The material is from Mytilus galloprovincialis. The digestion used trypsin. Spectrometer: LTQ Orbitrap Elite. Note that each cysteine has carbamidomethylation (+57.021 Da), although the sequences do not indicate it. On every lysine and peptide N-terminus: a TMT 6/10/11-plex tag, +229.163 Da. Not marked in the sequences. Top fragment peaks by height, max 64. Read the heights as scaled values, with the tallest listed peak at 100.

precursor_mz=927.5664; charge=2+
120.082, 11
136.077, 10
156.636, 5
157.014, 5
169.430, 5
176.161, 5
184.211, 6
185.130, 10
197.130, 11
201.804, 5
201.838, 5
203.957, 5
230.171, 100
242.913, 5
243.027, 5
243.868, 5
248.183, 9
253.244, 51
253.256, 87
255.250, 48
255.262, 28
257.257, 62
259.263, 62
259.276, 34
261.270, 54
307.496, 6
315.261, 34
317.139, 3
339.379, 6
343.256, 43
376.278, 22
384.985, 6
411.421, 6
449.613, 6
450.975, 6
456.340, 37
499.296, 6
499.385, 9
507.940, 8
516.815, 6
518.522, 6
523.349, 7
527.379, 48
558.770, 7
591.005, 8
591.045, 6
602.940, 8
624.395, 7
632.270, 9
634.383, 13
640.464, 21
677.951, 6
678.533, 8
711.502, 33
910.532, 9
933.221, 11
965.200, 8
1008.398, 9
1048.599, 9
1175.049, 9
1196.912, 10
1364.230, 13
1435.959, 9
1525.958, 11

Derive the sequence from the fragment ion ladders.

Taking the precursor at m/z 927.5664 with its charge of 2+, we get a neutral mass of 1853.118 Da.

y series, read from the C-terminus, beginning at water plus a proton (19.018):
y1 376.278: +357.260 = K(+229.16)
y2 523.349: +147.071 = F
y3 624.395: +101.046 = T
Remaining mass between the last y ion and MH+: 1229.73 = a gap, not read here

b-ion series, N-terminus onward, starting at 1.007 (a proton):
b1 343.256: +342.249 = L/I with the terminal +229.16
b2 456.340: +113.084 = L/I
b3 527.379: +71.039 = A
b4 640.464: +113.085 = L/I
b5 711.502: +71.038 = A

Across the two ladders, b 711.502 to the complement of y 624.395: 519.24 = a gap, not read here

So far the sequence reads LLALA[519.24 Da]TFK, with masses in place of the unread parts. Each L may be isoleucine.

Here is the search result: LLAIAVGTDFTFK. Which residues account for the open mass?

The gap of 519.24 is VGTDF, calculated 519.233.
Whole peptide: calculated 1853.107 Da, measured 1853.118.

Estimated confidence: confident, 99%
Peak labels: 376.278 -> y1, 523.349 -> y2, 624.395 -> y3, 343.256 -> b1, 456.340 -> b2, 527.379 -> b3, 640.464 -> b4, 711.502 -> b5, 315.261 -> a1, 499.385 -> a3, 120.082 -> imm(F), 230.171 -> tag ion